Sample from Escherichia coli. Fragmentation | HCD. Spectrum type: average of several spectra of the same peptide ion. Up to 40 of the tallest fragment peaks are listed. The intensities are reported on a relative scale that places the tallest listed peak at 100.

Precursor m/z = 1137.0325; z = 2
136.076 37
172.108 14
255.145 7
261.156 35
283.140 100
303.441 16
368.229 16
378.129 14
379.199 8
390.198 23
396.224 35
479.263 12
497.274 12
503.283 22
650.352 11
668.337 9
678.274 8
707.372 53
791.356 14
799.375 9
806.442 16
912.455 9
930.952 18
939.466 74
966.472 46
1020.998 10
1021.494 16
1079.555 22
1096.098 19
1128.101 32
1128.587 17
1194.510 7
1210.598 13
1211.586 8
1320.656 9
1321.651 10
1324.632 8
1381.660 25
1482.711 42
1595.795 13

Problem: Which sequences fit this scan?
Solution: [+58.0055]-SSYPGQITGNMIC[+57.0215]VGFLEGGK
Confidence: 0.99

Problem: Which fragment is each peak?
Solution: [(261.156, "y3"), (390.198, "y4"), (503.283, "y5"), (650.352, "y6"), (707.372, "y7"), (806.442, "y8"), (966.472, "y9"), (1079.555, "y10"), (1210.598, "y11"), (1324.632, "y12"), (1381.660, "y13"), (1482.711, "y14"), (1595.795, "y15"), (939.466, "y18²⁺"), (1020.998, "y19²⁺"), (678.274, "b6"), (791.356, "b7"), (1194.510, "b11"), (930.952, "y18-NH3²⁺"), (378.129, "b3-H2O"), (283.140, "int. PGQ"), (396.224, "int. PGQI"), (497.274, "int. PGQIT"), (136.076, "Imm-Y"), (1021.494, "y19²⁺+i"), (1211.586, "y11+i")]

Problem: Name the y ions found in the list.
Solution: y3, y4, y5, y6, y7, y8, y9, y10, y11, y12, y13, y14, y15, y18 and y19.

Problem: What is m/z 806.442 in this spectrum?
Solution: Ion y8 is the peak at m/z 806.442: the last 8 residues (VGFLEGGK), charge 1+.